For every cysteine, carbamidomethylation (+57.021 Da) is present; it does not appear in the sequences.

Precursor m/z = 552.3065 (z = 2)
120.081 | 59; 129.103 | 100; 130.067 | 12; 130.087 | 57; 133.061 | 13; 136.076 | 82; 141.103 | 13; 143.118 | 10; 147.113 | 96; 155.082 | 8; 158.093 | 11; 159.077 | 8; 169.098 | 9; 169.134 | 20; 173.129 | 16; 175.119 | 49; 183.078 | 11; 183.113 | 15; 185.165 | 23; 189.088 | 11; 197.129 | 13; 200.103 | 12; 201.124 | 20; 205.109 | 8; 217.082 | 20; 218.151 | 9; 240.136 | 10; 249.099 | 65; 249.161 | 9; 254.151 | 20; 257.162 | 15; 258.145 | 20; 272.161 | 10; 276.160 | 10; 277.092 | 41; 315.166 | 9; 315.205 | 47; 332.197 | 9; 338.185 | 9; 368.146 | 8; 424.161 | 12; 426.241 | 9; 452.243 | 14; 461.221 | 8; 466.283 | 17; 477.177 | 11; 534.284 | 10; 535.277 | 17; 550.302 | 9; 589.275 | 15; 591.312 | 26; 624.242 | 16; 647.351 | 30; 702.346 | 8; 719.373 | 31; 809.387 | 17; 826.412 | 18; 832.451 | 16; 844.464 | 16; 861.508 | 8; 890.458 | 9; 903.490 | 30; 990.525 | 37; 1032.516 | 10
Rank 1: ISALQSELSR, 0.99
Modified residues: none | Chemical formula: C46H82N14O17 | Precursor mass error: +0.2 ppm | Explained intensity: 21% | Bond coverage: 6 of 9 | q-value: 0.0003 | Observed mass: 1102.598 Da
Explained peaks:
m/z 175.119: y1+
m/z 591.312: y5+
m/z 719.373: y6+
m/z 832.451: y7+
m/z 903.490: y8+
m/z 990.525: y9+
m/z 201.124: b2+
m/z 272.161: b3+
m/z 158.093: y1-NH3+
m/z 702.346: y6-NH3+
m/z 183.113: b2-H2O+
m/z 254.151: b3-H2O+
m/z 173.129: a2+

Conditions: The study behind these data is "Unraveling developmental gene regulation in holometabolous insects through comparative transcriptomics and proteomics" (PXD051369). This one is from Bombyx mori. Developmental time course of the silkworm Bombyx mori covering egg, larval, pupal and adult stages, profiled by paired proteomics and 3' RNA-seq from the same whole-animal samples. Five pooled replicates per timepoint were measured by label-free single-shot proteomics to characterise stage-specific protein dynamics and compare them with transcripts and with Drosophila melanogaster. The sample: material: whole animal; time: pupa, day 3 post-pupation; stage: pupa. Protein cleavage by trypsin. Instrument: Orbitrap Exploris 480 (fragmentation by HCD).